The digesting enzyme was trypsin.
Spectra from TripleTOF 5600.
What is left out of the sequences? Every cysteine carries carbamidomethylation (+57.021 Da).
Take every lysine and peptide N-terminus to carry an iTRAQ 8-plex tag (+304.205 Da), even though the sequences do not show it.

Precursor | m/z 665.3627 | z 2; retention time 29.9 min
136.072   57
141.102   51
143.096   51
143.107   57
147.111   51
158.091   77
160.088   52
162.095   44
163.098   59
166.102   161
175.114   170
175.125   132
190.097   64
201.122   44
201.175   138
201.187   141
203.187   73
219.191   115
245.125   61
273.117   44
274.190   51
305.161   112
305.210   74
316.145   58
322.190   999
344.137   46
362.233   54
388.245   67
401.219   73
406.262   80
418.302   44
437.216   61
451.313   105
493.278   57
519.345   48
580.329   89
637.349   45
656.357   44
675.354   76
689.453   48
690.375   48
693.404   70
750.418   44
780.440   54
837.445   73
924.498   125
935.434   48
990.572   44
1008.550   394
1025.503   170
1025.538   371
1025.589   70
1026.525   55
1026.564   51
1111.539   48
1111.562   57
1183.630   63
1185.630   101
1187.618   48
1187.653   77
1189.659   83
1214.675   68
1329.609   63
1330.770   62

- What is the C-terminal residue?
  It is arginine (R).

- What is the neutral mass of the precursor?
  1328.711 Da, obtained as 2 × (m/z − 1.00728).

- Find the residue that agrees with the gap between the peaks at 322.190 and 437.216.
  Observed difference: 115.026. Matching residue: aspartate (D). Residue mass: 115.027.

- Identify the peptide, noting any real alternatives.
  TSSISLDFR (prob. 90%)

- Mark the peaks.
  158.091 y1-NH3
305.161 y2-NH3
322.190 y2
406.262 b1
437.216 y3
580.329 b3
656.357 precursor-H2O²⁺
693.404 b4
750.418 y6
780.440 b5
837.445 y7
1008.550 b7

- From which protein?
  Neurexin 2 (NRXN2, A0ABI7ZFN7), residues 516 to 524.